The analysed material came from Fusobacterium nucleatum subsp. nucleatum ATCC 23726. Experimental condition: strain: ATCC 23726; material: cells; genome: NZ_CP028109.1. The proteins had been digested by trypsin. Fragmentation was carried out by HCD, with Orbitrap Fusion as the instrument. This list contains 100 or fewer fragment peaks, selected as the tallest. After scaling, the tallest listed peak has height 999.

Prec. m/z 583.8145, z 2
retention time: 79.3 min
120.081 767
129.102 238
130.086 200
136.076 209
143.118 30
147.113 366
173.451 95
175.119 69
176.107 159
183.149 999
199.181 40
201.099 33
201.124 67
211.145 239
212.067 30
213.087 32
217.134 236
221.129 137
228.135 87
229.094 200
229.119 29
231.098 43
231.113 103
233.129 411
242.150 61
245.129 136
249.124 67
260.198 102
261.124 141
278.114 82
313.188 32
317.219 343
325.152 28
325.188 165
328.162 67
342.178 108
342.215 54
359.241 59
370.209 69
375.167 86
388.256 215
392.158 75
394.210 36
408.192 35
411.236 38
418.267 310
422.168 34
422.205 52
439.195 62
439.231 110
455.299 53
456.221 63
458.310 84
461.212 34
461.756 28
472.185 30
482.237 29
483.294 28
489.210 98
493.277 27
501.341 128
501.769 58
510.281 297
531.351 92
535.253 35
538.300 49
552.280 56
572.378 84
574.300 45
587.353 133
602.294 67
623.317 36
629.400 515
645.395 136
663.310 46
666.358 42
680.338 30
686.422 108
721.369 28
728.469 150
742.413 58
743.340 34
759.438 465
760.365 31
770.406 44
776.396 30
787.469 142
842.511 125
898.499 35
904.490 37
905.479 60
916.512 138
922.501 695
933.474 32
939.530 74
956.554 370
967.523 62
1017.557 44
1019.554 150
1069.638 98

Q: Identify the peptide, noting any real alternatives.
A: FPYNNITGLK
Certainty: 0.99

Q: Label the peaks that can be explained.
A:
* 120.081 = immonium F
* 129.102 = y1-H2O
* 130.086 = y1-NH3
* 136.076 = immonium Y
* 147.113 = y1
* 217.134 = a2
* 245.129 = b2
* 260.198 = y2
* 317.219 = y3
* 342.178 = internal NNI
* 375.167 = internal PYN
* 392.158 = internal YNN
* 408.192 = b3
* 418.267 = y4
* 461.756 = y8^2+
* 489.210 = internal PYNN
* 501.769 = y9-NH3^2+
* 510.281 = y9^2+
* 531.351 = y5
* 602.294 = internal PYNNI
* 645.395 = y6
* 742.413 = y7-NH3
* 759.438 = y7
* 904.490 = y8-H2O
* 905.479 = y8-NH3
* 922.501 = y8
* 1019.554 = y9

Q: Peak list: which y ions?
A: y1, y2, y3, y4, y5, y6, y7, y8 and y9.